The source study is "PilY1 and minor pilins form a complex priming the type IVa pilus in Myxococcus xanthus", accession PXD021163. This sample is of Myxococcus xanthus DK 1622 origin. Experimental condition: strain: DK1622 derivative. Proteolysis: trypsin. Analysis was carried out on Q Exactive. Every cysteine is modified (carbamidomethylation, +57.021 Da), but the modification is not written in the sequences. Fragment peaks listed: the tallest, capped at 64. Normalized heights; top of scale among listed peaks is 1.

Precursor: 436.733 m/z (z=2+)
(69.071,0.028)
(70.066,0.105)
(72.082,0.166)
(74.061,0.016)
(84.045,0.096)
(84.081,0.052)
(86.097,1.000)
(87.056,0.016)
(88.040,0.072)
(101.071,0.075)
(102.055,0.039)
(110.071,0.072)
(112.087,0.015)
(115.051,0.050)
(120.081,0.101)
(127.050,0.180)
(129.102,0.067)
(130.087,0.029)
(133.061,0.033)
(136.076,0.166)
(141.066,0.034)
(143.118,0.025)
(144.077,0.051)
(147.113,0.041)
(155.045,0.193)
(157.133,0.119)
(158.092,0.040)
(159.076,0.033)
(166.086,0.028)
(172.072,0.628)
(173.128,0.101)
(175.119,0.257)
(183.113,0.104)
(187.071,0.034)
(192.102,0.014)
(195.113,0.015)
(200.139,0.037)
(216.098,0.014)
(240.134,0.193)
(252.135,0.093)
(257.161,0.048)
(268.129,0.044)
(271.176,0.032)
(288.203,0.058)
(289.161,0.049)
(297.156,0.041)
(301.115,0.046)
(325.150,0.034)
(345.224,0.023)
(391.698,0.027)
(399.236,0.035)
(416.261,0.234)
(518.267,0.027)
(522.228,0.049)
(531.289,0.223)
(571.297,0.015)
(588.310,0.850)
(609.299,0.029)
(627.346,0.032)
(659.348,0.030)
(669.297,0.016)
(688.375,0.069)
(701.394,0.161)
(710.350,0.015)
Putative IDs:
#1 GNIGDQIR [confident]
PTMs: none | Chemical formula: C35H61N13O13 | Share of listed intensity explained: 64% | Cleavages seen: 6 of 7 | Taxon: Myxococcus xanthus | Neutral mass: 871.451 Da | Order taken from the database: G1-N2
Annotated peaks: imm(Q-17) 84.05, imm(L/I) 86.10, imm(N) 87.06, imm(D) 88.04, imm(Q) 101.07, imm(R-17) 112.09, a2 144.08, b2-17 155.05, y1-17 158.09, b2 172.07, y1 175.12, a3 257.16, b3-17 268.13, y2-17 271.18, y2 288.20, int GDQ 301.12, b4-17 325.15, y3-17 399.24, y3 416.26, y4 531.29, y5 588.31, y6 701.39